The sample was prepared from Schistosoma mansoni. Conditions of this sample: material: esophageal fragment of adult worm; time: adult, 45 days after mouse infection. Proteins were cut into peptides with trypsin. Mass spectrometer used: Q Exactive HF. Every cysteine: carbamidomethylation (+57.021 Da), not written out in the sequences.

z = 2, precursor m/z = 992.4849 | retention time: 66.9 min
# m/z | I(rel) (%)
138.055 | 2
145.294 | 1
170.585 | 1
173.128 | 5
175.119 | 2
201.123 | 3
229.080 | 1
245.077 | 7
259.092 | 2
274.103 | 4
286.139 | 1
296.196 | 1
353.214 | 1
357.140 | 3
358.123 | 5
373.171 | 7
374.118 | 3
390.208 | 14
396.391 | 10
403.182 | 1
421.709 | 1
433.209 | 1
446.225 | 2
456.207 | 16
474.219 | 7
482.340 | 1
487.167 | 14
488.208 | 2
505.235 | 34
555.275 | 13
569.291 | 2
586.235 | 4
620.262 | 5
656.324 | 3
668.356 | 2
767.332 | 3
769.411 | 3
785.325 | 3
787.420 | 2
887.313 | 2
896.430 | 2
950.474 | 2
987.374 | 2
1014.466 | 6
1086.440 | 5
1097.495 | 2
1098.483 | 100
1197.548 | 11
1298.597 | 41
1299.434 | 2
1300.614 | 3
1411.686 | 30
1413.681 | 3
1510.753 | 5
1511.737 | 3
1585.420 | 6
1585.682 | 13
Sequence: TVSDAVITVPAYFN[Deamidated]DSQR
Assignment confidence: near certain
Mods: deamidation on N14
Chemical formula: C87H134N22O31
Theoretical neutral mass: 1982.9585 Da
Backbone bonds with an ion: 12 of 17
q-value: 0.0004
Measured neutral mass: 1982.955 Da
Order not fixed by the main ion series: T1-V2, S3-D4, P10-Y12, S16-Q17
Fragment assignments:
* 175.12 = y(1)
* 390.21 = y(3)
* 505.24 = y(4)
* 620.26 = y(5)
* 767.33 = y(6)
* 1098.48 = y(9)
* 1197.55 = y(10)
* 1298.60 = y(11)
* 1411.69 = y(12)
* 1510.75 = y(13)
* 201.12 = b(2)
* 403.18 = b(4)
* 474.22 = b(5)
* 787.42 = b(8)
* 488.21 = y(4)-NH3
* 456.21 = b(5)-H2O
* 555.28 = b(6)-H2O
* 668.36 = b(7)-H2O
* 769.41 = b(8)-H2O
* 173.13 = a(2)
* 446.23 = a(5)
* 274.10 = internal-SDA
* 286.14 = internal-DAV
* 373.17 = internal-VSDA